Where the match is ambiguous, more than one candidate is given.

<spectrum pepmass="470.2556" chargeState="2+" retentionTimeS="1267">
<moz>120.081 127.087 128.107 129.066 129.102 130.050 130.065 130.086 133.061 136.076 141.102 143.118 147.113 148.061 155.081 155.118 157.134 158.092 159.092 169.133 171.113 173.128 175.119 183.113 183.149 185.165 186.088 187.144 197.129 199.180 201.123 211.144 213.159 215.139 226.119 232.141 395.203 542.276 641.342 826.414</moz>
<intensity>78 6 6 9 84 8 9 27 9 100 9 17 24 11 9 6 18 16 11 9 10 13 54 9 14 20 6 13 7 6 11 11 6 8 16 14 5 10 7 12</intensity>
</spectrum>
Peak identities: y1 +R (175.12) | y3 +GY (395.20) | y4 +F (542.28) | y5 +V (641.34) | y7 +GQ (826.41) | b2 +IG (171.11) | y1-17 (158.09) | a2 (143.12) | int(GQ) (186.09) | imm(F) (120.08) | imm(Y) (136.08)
Top hit: IGQVFGYR
Posterior probability: 99%
Runners-up: none found
Elemental formula: C44H66N12O11
Precursor mass error: -0.8 ppm
Observed mass: 938.497 Da
Order not shown by the fragments: G6-Y7

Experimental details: Sample details: organism: polyphosphate accumulating organism enrichment (Ca. Accumulibacter, Dechloromonas); material: extracellular polymeric substances of enrichment biomass; treatment: 13C-acetate labelling; medium: mineral medium with acetate and yeast extract; setting: anaerobic-aerobic sequencing batch reactor, end of aerobic phase; extract: alkaline EPS extraction (0.1 M NaOH, 80 °C). enzyme=trypsin. Fragmentation: HCD; instrument: Q Exactive.